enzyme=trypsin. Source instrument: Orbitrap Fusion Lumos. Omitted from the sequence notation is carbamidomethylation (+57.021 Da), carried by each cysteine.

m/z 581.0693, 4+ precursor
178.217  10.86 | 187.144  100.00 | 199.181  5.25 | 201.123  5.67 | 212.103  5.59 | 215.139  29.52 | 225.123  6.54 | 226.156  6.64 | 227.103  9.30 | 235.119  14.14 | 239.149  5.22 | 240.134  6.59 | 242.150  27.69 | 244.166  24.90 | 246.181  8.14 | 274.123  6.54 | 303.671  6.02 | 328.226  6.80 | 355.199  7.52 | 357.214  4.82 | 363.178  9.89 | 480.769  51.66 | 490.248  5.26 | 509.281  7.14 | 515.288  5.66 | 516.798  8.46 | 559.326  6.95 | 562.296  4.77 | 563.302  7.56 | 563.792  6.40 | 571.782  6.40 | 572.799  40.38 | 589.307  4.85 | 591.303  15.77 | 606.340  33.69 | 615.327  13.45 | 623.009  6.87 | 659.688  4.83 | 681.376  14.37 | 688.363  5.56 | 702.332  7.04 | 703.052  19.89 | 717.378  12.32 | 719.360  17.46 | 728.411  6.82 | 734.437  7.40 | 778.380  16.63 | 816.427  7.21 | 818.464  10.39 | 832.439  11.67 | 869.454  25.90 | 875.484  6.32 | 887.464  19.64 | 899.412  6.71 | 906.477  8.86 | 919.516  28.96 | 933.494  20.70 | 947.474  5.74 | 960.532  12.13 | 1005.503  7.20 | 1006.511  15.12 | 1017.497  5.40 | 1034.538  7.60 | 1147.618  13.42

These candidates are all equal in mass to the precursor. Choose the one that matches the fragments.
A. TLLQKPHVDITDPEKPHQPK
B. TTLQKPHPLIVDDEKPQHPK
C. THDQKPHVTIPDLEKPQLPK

A (TLLQKPHVDITDPEKPHQPK). b and y ions matched in the spectrum: 14 for A, 6 for B and 1 for C.

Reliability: 0.99
Matched peaks: y2 = 244.166; y4 = 509.281; y5 = 606.340; y5^2+ = 303.671; y6 = 734.437; y8 = 960.532; y8^2+ = 480.769; y15^2+ = 869.454; y16^2+ = 933.494; y18^3+ = 703.052; b2 = 215.139; b3 = 328.226; b9^2+ = 516.798; b12^2+ = 681.376; y2-H2O = 226.156; y3-NH3 = 355.199; y5-NH3 = 589.307; a2 = 187.144; int. PE = 227.103; int. PH = 235.119; int. LQ = 242.150; int. PHQ = 363.178